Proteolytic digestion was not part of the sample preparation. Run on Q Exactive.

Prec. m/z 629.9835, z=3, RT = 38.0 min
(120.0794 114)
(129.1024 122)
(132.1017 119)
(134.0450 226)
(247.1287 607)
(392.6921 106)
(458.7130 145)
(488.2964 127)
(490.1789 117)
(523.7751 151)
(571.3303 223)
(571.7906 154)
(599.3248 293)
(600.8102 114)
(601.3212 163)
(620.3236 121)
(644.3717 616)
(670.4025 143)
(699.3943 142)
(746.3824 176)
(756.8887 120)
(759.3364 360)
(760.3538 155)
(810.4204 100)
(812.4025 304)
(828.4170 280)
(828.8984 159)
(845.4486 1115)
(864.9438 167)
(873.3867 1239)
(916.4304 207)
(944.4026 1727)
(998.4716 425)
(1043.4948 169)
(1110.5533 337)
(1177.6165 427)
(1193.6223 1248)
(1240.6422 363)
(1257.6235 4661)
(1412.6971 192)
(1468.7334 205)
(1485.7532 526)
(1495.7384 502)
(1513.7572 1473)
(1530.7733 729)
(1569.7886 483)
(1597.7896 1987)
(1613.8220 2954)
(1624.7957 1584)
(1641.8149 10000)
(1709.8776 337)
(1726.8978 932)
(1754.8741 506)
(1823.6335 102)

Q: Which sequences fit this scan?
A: NPRFDENAVVRNTQID [0.99]

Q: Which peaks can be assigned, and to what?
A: immonium F (120.08), y1 (134.05), y2 (247.13), b10 2+ (571.79), y6 (746.38), b6 (759.34), b14-H2O 2+ (812.40), y7-NH3 (828.42), y7 (845.45), b7 (873.39), b9 (1043.49), y11-H2O (1240.64), b12 (1412.70), a13 (1485.75), b13-H2O (1495.74), b13 (1513.76), a14 (1613.82), b14-NH3 (1624.80), b14 (1641.81), a15 (1726.90), b15 (1754.87)